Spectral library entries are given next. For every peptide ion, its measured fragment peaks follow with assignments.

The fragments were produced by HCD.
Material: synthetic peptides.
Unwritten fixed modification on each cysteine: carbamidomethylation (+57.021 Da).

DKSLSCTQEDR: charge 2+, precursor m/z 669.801
[
129.102 → 0.86
157.096 → 0.03
158.092 → 0.04 y1-NH3
171.112 → 0.07
173.128 → 0.09 int SL-CO
175.119 → 0.42 y1
184.108 → 0.11
198.123 → 0.07
201.122 → 0.05 int SL
208.106 → 0.03
209.092 → 0.27
210.092 → 0.03
226.118 → 0.56 b2-H2O
227.102 → 0.06 b2-NH3
244.129 → 0.39 b2
248.070 → 0.03 int SC
272.133 → 0.04 y2-H2O
273.119 → 0.03 y2-NH3
277.130 → 0.03
283.139 → 0.08
290.145 → 0.15 y2
295.140 → 0.05
296.123 → 0.04
313.151 → 0.22 b3-H2O
331.161 → 0.21 b3
339.201 → 0.04
357.214 → 0.05
370.623 → 0.04
396.131 → 0.03
398.237 → 0.03
416.251 → 0.03 a4
417.220 → 0.06
419.188 → 0.04 y3
425.647 → 0.12
444.245 → 0.05 b4
512.211 → 0.03
525.689 → 0.04
530.218 → 0.03 y4-NH3
547.247 → 0.04 y4
581.209 → 0.03
589.718 → 0.10
609.735 → 0.04
610.245 → 0.04
612.286 → 0.06 y10^2
618.246 → 0.04
619.260 → 0.07
625.730 → 0.05
648.295 → 0.19 y5
681.214 → 0.03
686.322 → 0.08
740.242 → 0.04
791.303 → 0.03 y6-NH3
808.327 → 0.27 y6
840.361 → 0.04
877.344 → 0.06 y7-H2O
878.333 → 0.07 y7-NH3
895.357 → 0.97 y7
1008.440 → 0.48 y8
1051.458 → 0.03
1060.442 → 0.03
1077.471 → 0.14 y9-H2O
1078.458 → 0.12
1095.473 → 1.00 y9
1188.293 → 0.03
]
P(correct): 0.99

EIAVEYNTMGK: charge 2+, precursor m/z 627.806
[
120.081 → 0.05
129.102 → 0.09 y1-H2O
136.076 → 0.08 imm(Y)
143.118 → 0.13 int AV-CO
147.113 → 0.13 y1
171.113 → 0.09 int AV
175.120 → 0.04
185.129 → 0.04 int IA
185.166 → 0.03
197.128 → 0.13
199.181 → 0.08
201.124 → 0.04 int VE-CO
204.134 → 0.09 y2
213.161 → 0.06
215.139 → 0.76 a2
215.163 → 0.03
216.098 → 0.03 int NT
225.123 → 0.11 b2-H2O
227.176 → 0.10
229.118 → 0.07 int VE
243.133 → 0.28 b2
249.160 → 0.03
260.198 → 0.04
268.166 → 0.05
296.161 → 0.23 b3-H2O
300.156 → 0.03 int AVE
310.176 → 0.13
314.171 → 0.21 b3
319.129 → 0.18
335.175 → 0.07 y3
367.234 → 0.20
395.230 → 0.13 b4-H2O
413.240 → 0.05 b4
436.226 → 0.06 y4
457.245 → 0.14
471.225 → 0.06 y8^2
513.798 → 0.08
514.758 → 0.03
524.281 → 0.03
535.254 → 0.09
550.267 → 0.11 y5
577.821 → 0.04
585.334 → 0.08
595.354 → 0.05
600.327 → 0.07
605.819 → 0.05
606.329 → 0.04
609.302 → 0.05
610.285 → 0.07
618.321 → 0.05
618.816 → 0.07
619.301 → 0.12
713.329 → 0.42 y6
753.355 → 0.03
780.396 → 0.03
824.363 → 0.11 y7-H2O
842.372 → 1.00 y7
915.413 → 0.08
941.438 → 0.41 y8
996.461 → 0.03
1012.475 → 0.80 y9
1027.463 → 0.03
1028.498 → 0.07
1041.542 → 0.03
]
P(correct): 0.99